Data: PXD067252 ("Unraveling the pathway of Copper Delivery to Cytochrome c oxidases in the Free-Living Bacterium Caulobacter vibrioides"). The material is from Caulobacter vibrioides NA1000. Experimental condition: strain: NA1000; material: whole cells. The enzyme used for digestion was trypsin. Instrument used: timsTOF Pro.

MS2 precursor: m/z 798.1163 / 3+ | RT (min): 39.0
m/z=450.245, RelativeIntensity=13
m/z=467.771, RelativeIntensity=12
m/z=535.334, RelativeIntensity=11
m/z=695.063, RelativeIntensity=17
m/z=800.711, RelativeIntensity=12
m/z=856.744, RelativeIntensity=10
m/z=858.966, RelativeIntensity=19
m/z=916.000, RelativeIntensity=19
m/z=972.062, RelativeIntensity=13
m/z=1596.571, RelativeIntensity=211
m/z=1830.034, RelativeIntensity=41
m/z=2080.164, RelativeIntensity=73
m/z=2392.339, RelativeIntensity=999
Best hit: AAGIHLIMATQRPSVDVITGTIK
Reliability: uncertain
Precursor neutral mass: 2391.327 Da
Fragment assignments:
450.245: b5
858.966: y16^2
972.062: y18^2
1830.034: y17
2080.164: y19
2392.339: prec